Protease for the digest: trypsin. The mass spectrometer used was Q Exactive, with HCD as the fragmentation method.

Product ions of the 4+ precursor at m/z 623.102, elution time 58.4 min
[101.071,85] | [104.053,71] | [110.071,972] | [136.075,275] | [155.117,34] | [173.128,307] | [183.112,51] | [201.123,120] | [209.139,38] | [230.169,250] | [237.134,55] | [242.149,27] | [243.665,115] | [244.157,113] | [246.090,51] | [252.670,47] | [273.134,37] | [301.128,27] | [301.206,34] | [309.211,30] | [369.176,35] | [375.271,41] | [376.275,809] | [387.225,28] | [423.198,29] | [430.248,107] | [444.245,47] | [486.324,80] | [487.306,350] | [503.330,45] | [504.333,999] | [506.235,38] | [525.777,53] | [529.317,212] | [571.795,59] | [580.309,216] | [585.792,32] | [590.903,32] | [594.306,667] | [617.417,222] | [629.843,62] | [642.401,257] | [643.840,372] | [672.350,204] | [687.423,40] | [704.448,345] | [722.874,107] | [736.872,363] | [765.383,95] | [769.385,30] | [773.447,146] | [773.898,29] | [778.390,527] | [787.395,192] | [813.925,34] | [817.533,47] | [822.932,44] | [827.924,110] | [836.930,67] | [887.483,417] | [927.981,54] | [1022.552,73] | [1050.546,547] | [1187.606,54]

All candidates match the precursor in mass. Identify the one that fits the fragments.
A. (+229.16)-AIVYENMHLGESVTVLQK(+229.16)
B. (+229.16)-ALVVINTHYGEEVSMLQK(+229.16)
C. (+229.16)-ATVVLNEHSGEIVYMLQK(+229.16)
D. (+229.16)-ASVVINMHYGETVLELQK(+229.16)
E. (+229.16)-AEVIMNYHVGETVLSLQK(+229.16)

Candidate E. Matches (b and y ions) = 12 for A, 6 for B, 6 for C, 7 for D and 21 for E.

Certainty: almost certain, 99%
Fragment ions: y1 = 376.275; y2 = 504.333; y2^2 = 252.670; y3 = 617.417; y3^2 = 309.211; y4 = 704.448; y5 = 817.533; b1 = 301.206; b2 = 430.248; b3 = 529.317; b4 = 642.401; b5 = 773.447; b6 = 887.483; b7 = 1050.546; b8 = 1187.606; b8^2 = 594.306; b9^2 = 643.840; b10^2 = 672.350; b11^2 = 736.872; b12^2 = 787.395; b13^2 = 836.930; y2-18 = 486.324; y2-17 = 487.306; y2-17^2 = 244.157; y4-17 = 687.423; b8-17^2 = 585.792; b12-18^2 = 778.390; b13-18^2 = 827.924; b15-18^2 = 927.981; a7 = 1022.552; internal TV-28 = 173.128; internal TV-18 = 183.112; internal TV = 201.123; internal HV-28 = 209.139; internal HV = 237.134; internal LQ = 242.149; internal MN = 246.090; internal YH-28 = 273.134; internal YH = 301.128; internal HVGE = 423.198; Q immonium = 101.071; M immonium = 104.053; H immonium = 110.071; Y immonium = 136.075; cleaved tag = 230.169